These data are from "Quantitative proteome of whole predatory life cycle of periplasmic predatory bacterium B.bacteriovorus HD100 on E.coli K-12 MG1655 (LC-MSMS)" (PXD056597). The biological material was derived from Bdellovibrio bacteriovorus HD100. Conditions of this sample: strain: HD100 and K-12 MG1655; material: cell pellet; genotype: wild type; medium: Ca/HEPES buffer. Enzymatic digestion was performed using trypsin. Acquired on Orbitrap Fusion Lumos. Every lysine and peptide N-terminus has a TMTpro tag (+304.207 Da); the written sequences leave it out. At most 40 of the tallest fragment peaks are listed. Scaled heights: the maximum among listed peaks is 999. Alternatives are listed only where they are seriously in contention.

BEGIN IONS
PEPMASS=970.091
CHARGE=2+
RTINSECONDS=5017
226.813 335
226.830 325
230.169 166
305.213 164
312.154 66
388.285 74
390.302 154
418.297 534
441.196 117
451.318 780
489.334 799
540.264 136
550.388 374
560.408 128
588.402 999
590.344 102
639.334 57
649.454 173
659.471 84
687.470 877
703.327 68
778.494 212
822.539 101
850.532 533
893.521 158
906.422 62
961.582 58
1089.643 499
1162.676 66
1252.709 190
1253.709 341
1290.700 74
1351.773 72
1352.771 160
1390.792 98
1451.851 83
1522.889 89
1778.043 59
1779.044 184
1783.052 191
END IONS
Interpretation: LAVVYPVDEVVK (prob. 99%)
PTMs: only the fixed ones
Calculated monoisotopic mass: 1938.1687 Da
Bonds covered: 10 of 11
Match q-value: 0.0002
Organism: Bdellovibrio bacteriovorus
Precursor neutral mass: 1938.167 Da
Assigned peaks: y1 451.318; y2 550.388; y3 649.454; y4 778.494; y5 893.521; y7 1089.643; y8 1252.709; y9 1351.773; b1 418.297; b2 489.334; b3 588.402; b4 687.470; b5 850.532; a1 390.302; a3 560.408; a4 659.471; a5 822.539; parent-NH3²⁺ 961.582; internal PVD 312.154; internal PVDE 441.196; internal PVDEV 540.264; internal PVDEVV 639.334; tag ion 305.213